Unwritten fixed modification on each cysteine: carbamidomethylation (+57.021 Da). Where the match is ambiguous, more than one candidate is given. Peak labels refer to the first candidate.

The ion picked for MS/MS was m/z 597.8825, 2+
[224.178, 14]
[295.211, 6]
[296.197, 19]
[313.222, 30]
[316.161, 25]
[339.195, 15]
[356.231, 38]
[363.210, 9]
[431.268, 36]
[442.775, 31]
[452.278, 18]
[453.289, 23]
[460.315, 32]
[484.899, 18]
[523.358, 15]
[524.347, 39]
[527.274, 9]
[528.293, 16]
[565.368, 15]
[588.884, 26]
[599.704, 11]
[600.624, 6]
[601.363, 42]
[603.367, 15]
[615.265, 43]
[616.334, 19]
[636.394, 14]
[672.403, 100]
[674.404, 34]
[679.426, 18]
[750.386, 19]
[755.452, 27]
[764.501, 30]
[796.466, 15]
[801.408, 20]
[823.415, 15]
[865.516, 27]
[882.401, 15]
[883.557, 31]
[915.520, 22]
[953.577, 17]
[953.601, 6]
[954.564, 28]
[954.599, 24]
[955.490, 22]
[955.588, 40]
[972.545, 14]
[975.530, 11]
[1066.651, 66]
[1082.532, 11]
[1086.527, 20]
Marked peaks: 224.178: b2-H2O+ | 295.211: b3-H2O+ | 296.197: b3-NH3+ | 313.222: b3+ | 523.358: b5+ | 565.368: internal PIAGII | 601.363: y6+ | 672.403: y7+ | 764.501: b8+ | 865.516: y9-NH3+ | 953.577: y10+ | 1066.651: y11+
Shortlist: {"KIAPIAGIINGK": "99%"}
PTMs: none | Elemental formula: C55H99N15O14 | Monoisotopic mass: 1193.7496 Da | Precursor error: +0.7 ppm | Intensity explained: 31% | Residues whose order the peaks leave open: P4-I5, G7-I8, I9-K12

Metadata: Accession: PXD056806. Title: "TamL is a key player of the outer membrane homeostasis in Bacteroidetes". The sample was obtained from Flavobacterium johnsoniae. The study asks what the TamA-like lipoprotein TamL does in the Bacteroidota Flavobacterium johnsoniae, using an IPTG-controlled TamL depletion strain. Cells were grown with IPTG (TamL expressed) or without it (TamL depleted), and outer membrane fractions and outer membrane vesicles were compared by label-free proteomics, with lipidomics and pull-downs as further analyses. Sample conditions: medium: CYE medium. The proteins were cleaved with trypsin. Recorded on timsTOF Pro.